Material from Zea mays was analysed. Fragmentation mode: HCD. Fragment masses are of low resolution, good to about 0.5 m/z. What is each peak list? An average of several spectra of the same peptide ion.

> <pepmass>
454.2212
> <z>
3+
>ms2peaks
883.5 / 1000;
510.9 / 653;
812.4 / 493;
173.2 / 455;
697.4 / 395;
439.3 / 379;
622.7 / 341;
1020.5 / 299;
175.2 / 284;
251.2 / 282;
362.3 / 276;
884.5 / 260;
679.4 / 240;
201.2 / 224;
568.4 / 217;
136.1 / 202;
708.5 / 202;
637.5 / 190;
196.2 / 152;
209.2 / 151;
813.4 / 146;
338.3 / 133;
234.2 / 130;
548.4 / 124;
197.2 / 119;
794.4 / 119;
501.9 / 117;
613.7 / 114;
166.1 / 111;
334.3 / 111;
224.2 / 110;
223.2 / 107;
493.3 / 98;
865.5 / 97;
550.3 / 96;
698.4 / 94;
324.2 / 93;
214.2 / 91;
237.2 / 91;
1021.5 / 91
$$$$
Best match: VQLHADEETYR
Confidence: confident, 99%
Modified residues: none
Chemical formula: C58H89N17O21
Theoretical neutral mass: 1359.6419 Da
Share of listed intensity explained: 60%
Peak annotations:
ion	m/z
y_7	883.5
y_8²⁺	510.9
y_6	812.4
y_5	697.4
y_3	439.3
y_8	1020.5
y_1	175.2
y_7 iso1	884.5
y_5-H2O	679.4
y_4	568.4
imm Y	136.1
y_6 iso1	813.4
y_2	338.3
y_6-H2O	794.4
y_8-H2O²⁺	501.9
y_7-H2O	865.5
y_4-H2O	550.3
y_5 iso1	698.4
y_8 iso1	1021.5